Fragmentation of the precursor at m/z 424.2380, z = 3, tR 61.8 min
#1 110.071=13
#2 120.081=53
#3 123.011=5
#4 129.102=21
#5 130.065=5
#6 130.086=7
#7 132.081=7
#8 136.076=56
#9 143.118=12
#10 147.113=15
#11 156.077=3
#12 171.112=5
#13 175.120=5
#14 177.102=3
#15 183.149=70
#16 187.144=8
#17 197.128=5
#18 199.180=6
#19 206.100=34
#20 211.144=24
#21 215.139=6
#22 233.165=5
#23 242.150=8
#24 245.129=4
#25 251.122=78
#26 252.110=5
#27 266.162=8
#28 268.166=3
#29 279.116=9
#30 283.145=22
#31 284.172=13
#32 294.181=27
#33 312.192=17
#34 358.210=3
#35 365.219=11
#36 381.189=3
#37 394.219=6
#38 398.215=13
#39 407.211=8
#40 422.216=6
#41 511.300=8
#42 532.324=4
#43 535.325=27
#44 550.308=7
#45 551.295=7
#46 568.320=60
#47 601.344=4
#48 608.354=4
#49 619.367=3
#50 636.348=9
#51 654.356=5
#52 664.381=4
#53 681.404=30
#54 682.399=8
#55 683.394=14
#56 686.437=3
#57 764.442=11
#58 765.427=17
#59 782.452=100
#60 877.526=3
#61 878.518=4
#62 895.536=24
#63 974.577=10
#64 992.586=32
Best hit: MFPITIGLNHK
Conf.: secure, 99%
Competing matches: nothing close
Calculated monoisotopic mass: 1269.6904 Da; Error: +1.4 ppm; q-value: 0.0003
Fragment annotation:
y7 782.452
a2 251.122
PI-CO internal 183.149
y5 568.320
imm. F 120.081
y9 992.586
y6 681.404
PIT-H2O internal 294.181
PI internal 211.144
y8 895.536
y1-H2O 129.102
PIT internal 312.192
y7-NH3 765.427
y1 147.113
imm. H 110.071
y3 398.215
y2 284.172
IG-CO internal 143.118
y7-H2O 764.442
y9-H2O 974.577
b2 279.116
y4 511.300
IT-CO internal 187.144
y2-H2O 266.162
y5-NH3 551.295
y1-NH3 130.086
GLNH internal 422.216
IT internal 215.139
NH internal 252.110
IG internal 171.112
IT-H2O internal 197.128
y6-NH3 664.381
FP internal 245.129
y3-NH3 381.189
y8-H2O 877.526
FPI internal 358.210

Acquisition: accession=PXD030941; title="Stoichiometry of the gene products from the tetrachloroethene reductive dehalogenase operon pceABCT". Digestion: trypsin. The measurements were made on Orbitrap Exploris 480.